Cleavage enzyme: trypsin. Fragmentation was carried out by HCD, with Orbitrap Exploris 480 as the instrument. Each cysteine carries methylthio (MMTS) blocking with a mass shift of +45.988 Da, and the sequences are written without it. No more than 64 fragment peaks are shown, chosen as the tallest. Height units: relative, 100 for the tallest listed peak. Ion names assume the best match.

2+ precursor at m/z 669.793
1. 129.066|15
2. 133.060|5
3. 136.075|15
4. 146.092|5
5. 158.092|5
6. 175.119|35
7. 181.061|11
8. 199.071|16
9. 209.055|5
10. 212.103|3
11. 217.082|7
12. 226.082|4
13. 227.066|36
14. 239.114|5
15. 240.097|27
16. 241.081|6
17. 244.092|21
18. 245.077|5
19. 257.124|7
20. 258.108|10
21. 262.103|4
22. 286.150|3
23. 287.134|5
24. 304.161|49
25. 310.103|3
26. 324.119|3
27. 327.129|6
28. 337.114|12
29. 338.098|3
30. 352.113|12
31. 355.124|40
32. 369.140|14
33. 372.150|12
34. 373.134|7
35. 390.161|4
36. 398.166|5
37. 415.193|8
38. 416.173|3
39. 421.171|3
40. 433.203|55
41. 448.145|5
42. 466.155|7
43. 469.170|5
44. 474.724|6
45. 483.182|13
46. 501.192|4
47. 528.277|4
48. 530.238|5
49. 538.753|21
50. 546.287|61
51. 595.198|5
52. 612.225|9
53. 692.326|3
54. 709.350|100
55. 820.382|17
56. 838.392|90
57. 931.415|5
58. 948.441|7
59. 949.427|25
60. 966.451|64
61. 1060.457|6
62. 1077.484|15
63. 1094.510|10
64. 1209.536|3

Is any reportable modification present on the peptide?
No.

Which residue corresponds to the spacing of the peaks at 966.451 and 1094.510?
Peak-to-peak difference 128.059; matches glutamine (Q), residue mass 128.059.

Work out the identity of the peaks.
175.119 y1 +R
304.161 y2 +E
433.203 y3 +E
546.287 y4 +L
709.350 y5 +Y
838.392 y6 +E
966.451 y7 +Q
1094.510 y8 +Q
1209.536 y9 +D
245.077 b2 +ED
373.134 b3 +Q
501.192 b4 +Q
158.092 y1-NH3
286.150 y2-H2O
287.134 y2-NH3
415.193 y3-H2O
416.173 y3-NH3
528.277 y4-H2O
692.326 y5-NH3
820.382 y6-H2O
948.441 y7-H2O
949.427 y7-NH3
474.724 y7-H2O++
1077.484 y8-NH3
538.753 y8-H2O++
227.066 b2-H2O
355.124 b3-H2O
483.182 b4-H2O
612.225 b5-H2O
217.082 a2
240.097 int QE-H2O
244.092 int DQ
257.124 int QQ
258.108 int QE
372.150 int DQQ
421.171 int QEY
136.075 imm. Y

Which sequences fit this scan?
EDQQEYLEER
Match confidence: secure, 99%

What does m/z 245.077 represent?
The ion b2 accounts for m/z 245.077: the first 2 residues (ED), charge 1+.

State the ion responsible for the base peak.
The peak at m/z 709.350 comes from y5, that is, the last 5 residues (YLEER), charge 1+.

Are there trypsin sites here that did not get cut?
There are none.

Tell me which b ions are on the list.
b2, b3 and b4.